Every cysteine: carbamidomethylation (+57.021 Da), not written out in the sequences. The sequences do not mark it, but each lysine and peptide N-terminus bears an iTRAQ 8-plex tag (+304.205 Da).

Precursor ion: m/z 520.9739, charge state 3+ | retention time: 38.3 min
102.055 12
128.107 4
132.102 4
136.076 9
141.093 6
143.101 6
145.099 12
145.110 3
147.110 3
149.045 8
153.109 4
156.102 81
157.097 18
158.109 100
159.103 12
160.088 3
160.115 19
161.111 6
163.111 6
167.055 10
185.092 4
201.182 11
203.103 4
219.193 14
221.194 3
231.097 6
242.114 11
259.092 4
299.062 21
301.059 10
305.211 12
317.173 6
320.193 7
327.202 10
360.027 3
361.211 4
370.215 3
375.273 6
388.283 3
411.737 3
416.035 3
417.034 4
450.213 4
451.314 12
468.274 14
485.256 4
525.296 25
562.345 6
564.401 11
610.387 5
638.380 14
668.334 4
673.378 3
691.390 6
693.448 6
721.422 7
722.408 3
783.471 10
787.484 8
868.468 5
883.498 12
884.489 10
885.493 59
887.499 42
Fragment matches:
ion	m/z
y1 +L	132.102
y2 +K	564.401
y3 +E	693.448
b1 +Y	468.274
b2 +G	525.296
b3 +L	638.380
b5 +TE	868.468
b4-H2O	721.422
a3	610.387
E immonium	102.055
Y immonium	136.076
cleaved tag	305.211
Interpretation: YGLTEEKL
P(correct): 0.90
PTMs: only the fixed ones; Molecular formula: C57[13C]14H117N15[15N]2O21; Calculated monoisotopic mass: 1559.9020 Da; Intensity explained: 16%; Backbone bonds with an ion: 6 of 7; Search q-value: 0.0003; Neutral mass: 1559.900 Da

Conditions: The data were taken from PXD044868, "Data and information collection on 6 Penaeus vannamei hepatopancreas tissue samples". Sample species: Penaeus vannamei. Recorded for this sample: material: hepatopancreas; treatment: white spot syndrome virus infection; time: 12 h post infection. Enzyme used for proteolysis: trypsin. The instrument in this experiment was Q Exactive HF.